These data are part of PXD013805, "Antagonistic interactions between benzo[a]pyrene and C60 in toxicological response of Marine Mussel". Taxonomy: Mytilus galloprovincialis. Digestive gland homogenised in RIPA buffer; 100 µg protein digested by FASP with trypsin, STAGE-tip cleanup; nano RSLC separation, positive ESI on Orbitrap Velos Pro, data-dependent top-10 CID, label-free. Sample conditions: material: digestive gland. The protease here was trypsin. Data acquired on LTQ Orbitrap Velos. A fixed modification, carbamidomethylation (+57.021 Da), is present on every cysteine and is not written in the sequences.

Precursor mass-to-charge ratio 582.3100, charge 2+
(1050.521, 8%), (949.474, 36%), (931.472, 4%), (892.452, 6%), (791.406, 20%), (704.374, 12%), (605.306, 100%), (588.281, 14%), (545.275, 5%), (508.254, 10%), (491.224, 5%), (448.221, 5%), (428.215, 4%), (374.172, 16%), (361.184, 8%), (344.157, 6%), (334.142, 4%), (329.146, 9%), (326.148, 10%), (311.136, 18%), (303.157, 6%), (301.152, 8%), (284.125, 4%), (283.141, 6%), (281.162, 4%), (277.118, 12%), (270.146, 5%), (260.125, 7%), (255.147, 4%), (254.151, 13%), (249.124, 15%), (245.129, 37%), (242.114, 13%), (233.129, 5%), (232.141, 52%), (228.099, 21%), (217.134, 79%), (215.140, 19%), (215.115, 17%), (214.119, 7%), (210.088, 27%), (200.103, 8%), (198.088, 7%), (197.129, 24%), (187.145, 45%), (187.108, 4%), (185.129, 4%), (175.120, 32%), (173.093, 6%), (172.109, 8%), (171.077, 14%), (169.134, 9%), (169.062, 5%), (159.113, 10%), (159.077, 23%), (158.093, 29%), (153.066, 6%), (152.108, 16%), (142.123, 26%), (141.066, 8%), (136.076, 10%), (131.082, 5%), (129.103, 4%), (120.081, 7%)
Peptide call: LTGTSVPFEGR
Certainty: 99%
Alternative assignments: none
Elemental formula: C51H82N14O17 | Mass error: +6.2 ppm | Explained intensity: 73% | Cleavages seen: 10 of 10 | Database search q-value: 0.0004 | Species: Mytilus galloprovincialis | Residues whose order the peaks leave open: none
Explained peaks:
mz,ion
175.12,y1
232.14,y2
361.18,y3
508.25,y4
605.31,y5
303.16,y5++
704.37,y6
791.41,y7
892.45,y8
949.47,y9
1050.52,y10
215.14,b2
158.09,y1-NH3
215.12,y2-NH3
344.16,y3-NH3
491.22,y4-NH3
588.28,y5-NH3
931.47,y9-H2O
197.13,b2-H2O
254.15,b3-H2O
187.15,a2
131.08,int. TG-CO
141.07,int. TG-H2O
159.08,int. TG
159.11,int. SV-CO
187.11,int. SV
217.13,int. PF-CO
242.11,int. TGT-H2O
245.13,int. PF
249.12,int. FE-CO
260.13,int. TGT
277.12,int. FE
334.14,int. FEG
374.17,int. PFE
120.08,Imm-F